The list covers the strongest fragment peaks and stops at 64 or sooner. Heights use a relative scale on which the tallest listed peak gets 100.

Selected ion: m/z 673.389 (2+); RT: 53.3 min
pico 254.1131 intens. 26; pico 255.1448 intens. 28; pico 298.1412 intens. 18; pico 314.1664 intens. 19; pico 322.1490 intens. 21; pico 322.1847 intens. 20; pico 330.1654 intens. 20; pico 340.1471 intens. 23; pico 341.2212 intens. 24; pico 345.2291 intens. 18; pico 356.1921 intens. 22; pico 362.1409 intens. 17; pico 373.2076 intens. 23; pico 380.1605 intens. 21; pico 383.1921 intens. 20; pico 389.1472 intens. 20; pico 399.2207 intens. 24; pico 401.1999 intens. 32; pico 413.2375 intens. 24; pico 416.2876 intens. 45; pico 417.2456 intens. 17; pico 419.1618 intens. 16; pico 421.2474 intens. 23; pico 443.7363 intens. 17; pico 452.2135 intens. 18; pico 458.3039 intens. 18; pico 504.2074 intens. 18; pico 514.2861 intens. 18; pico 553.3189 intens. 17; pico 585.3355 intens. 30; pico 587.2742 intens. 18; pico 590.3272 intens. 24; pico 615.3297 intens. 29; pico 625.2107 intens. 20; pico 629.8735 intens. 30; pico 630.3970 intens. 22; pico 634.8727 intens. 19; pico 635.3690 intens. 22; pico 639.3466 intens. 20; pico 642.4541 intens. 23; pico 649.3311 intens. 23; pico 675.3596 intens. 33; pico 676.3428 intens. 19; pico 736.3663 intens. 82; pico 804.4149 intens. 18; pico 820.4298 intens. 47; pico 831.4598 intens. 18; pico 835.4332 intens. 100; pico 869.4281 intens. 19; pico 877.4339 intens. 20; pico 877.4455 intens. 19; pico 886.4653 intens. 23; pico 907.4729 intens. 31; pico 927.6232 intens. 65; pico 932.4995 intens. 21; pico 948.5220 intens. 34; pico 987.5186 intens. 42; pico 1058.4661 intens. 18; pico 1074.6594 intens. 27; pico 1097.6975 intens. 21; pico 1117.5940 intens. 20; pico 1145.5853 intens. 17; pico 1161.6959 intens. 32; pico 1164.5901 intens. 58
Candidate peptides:
* SPSM[+15.9949]TAILLGLVK 99%
Chemical formula: C60H108N14O18S; Share of listed intensity explained: 19%; Bond coverage: 7 of 12; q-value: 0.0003; Neutral mass: 1344.763 Da
Assignments:
pico 254.1131 intens. 26 = b3-H2O; pico 255.1448 intens. 28 = unknown; pico 298.1412 intens. 18 = unknown; pico 314.1664 intens. 19 = unknown; pico 322.1490 intens. 21 = unknown; pico 322.1847 intens. 20 = unknown; pico 330.1654 intens. 20 = unknown; pico 340.1471 intens. 23 = unknown; pico 341.2212 intens. 24 = unknown; pico 345.2291 intens. 18 = unknown; pico 356.1921 intens. 22 = unknown; pico 362.1409 intens. 17 = unknown; pico 373.2076 intens. 23 = unknown; pico 380.1605 intens. 21 = unknown; pico 383.1921 intens. 20 = unknown; pico 389.1472 intens. 20 = unknown; pico 399.2207 intens. 24 = unknown; pico 401.1999 intens. 32 = unknown; pico 413.2375 intens. 24 = unknown; pico 416.2876 intens. 45 = y4; pico 417.2456 intens. 17 = unknown; pico 419.1618 intens. 16 = b4; pico 421.2474 intens. 23 = unknown; pico 443.7363 intens. 17 = unknown; pico 452.2135 intens. 18 = unknown; pico 458.3039 intens. 18 = unknown; pico 504.2074 intens. 18 = unknown; pico 514.2861 intens. 18 = unknown; pico 553.3189 intens. 17 = unknown; pico 585.3355 intens. 30 = unknown; pico 587.2742 intens. 18 = unknown; pico 590.3272 intens. 24 = unknown; pico 615.3297 intens. 29 = unknown; pico 625.2107 intens. 20 = unknown; pico 629.8735 intens. 30 = y12++; pico 630.3970 intens. 22 = unknown; pico 634.8727 intens. 19 = unknown; pico 635.3690 intens. 22 = unknown; pico 639.3466 intens. 20 = unknown; pico 642.4541 intens. 23 = y6; pico 649.3311 intens. 23 = unknown; pico 675.3596 intens. 33 = unknown; pico 676.3428 intens. 19 = unknown; pico 736.3663 intens. 82 = unknown; pico 804.4149 intens. 18 = unknown; pico 820.4298 intens. 47 = unknown; pico 831.4598 intens. 18 = unknown; pico 835.4332 intens. 100 = unknown; pico 869.4281 intens. 19 = unknown; pico 877.4339 intens. 20 = unknown; pico 877.4455 intens. 19 = unknown; pico 886.4653 intens. 23 = unknown; pico 907.4729 intens. 31 = unknown; pico 927.6232 intens. 65 = y9; pico 932.4995 intens. 21 = unknown; pico 948.5220 intens. 34 = unknown; pico 987.5186 intens. 42 = b10; pico 1058.4661 intens. 18 = unknown; pico 1074.6594 intens. 27 = y10; pico 1097.6975 intens. 21 = y11-CH4SO; pico 1117.5940 intens. 20 = unknown; pico 1145.5853 intens. 17 = unknown; pico 1161.6959 intens. 32 = y11; pico 1164.5901 intens. 58 = unknown

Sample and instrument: Origin (species): Arabidopsis thaliana. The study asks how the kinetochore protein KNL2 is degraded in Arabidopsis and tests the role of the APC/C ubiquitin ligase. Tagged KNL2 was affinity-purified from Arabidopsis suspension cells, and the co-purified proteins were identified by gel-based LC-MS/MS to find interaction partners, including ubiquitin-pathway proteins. Recorded for this sample: extract: IgG bead affinity purification, in-gel tryptic digest. Peptides were produced with trypsin as the protease. The mass spectrometer used for acquisition was maXis.